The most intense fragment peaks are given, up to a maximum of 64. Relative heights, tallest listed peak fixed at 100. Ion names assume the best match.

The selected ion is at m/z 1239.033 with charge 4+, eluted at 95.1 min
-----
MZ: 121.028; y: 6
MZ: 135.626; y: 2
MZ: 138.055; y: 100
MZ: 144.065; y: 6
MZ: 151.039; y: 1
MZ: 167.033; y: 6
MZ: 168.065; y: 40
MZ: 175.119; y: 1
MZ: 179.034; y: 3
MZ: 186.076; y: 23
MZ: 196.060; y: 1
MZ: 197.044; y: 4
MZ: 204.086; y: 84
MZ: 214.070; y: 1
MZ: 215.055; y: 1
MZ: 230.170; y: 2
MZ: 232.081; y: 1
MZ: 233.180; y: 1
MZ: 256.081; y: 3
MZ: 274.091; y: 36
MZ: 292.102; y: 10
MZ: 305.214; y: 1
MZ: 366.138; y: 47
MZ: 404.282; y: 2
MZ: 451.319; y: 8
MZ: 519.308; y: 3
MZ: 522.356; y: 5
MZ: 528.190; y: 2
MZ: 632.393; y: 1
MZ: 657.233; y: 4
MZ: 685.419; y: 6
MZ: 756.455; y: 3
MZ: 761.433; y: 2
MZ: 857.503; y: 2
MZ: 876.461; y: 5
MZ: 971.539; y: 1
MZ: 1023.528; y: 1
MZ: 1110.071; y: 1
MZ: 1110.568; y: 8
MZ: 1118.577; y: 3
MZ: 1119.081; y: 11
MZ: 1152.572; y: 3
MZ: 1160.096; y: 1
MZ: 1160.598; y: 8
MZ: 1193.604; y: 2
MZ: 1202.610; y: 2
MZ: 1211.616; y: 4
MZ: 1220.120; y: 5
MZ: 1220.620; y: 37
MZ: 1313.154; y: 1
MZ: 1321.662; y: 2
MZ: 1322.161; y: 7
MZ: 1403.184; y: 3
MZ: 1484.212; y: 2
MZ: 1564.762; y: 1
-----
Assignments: 451.319 (y1), 522.356 (y2), 685.419 (y3), 756.455 (y4), 857.503 (y5), 971.539 (y6), 404.282 (b1), 519.308 (b2), 632.393 (b3), 761.433 (b4), 876.461 (b5), 1023.528 (b6), 1152.572 (b7), 138.055 (HexNAc fragment oxonium), 144.065 (HexNAc fragment oxonium), 168.065 (HexNAc-2H2O oxonium), 186.076 (HexNAc-H2O oxonium), 204.086 (HexNAc oxonium), 274.091 (NeuAc-H2O oxonium), 292.102 (NeuAc oxonium), 366.138 (HexHexNAc oxonium), 528.190 (Hex2HexNAc oxonium), 657.233 (HexHexNAcNeuAc oxonium), 1119.081 (Y0++), 1220.620 (Y1++), 1322.161 (Y2++), 1403.184 (Y3++), 1484.212 (Y4++), 305.214 (intact tag)
Peptide candidates:
1. [TMTpro]-VDLEDFENNTAYAK[TMTpro] with an N-glycan of about 2716 Da, composition not settled	probable
Observed mass: 4952.103 Da

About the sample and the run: Sample: Homo sapiens. Cleavage enzyme: trypsin. Instrument and fragmentation method: Orbitrap Exploris 480, HCD.